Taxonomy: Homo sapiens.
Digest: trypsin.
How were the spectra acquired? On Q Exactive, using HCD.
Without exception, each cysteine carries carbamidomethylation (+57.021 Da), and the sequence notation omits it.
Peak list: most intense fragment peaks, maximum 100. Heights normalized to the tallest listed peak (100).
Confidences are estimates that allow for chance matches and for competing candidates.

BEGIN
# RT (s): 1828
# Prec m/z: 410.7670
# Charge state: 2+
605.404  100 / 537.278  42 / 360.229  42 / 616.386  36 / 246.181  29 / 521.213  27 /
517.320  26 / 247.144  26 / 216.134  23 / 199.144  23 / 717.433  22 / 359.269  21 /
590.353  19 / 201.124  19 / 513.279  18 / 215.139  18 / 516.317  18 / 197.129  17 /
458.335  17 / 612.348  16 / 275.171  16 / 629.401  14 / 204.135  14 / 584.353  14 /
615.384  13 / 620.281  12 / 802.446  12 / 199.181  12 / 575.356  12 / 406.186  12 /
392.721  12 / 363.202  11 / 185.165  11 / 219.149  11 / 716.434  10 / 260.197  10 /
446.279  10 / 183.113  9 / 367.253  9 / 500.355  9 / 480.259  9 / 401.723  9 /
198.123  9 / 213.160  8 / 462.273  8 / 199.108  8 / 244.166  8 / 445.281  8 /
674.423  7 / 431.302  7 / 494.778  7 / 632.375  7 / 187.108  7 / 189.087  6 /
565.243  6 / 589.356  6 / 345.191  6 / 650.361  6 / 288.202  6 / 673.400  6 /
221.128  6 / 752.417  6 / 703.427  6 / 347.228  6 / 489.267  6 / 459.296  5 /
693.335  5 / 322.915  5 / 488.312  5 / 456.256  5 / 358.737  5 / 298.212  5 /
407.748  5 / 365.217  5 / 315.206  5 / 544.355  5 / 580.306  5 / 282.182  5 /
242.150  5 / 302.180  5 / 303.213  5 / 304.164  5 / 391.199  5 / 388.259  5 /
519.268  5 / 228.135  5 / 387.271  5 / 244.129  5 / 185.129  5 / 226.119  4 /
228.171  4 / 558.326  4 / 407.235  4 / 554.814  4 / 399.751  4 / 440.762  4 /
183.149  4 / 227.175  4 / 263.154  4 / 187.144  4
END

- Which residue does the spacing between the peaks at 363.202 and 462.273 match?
  Difference 99.071, in line with valine (V) (residue mass 99.068).

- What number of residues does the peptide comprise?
  7 residues.

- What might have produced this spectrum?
  SKFVLVK 0.99

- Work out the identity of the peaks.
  {"198.12": "b2-H2O+", "199.11": "b2-NH3+", "216.13": "b2+", "228.17": "y2-H2O+", "246.18": "y2+", "345.19": "b3-H2O+", "358.74": "y6-NH3++", "359.27": "y3+", "360.23": "internal FVL", "363.20": "b3+", "367.25": "y6++", "458.34": "y4+", "459.30": "internal FVLV", "462.27": "b4+", "558.33": "b5-NH3+", "575.36": "b5+", "605.40": "y5+", "674.42": "b6+"}

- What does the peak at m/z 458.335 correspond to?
  Assignment for m/z 458.335: y4+, i.e. the last 4 residues (VLVK), charge 1+.

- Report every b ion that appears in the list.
  b2, b3, b4, b5 and b6.

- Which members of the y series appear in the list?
  y2, y3, y4, y5 and y6.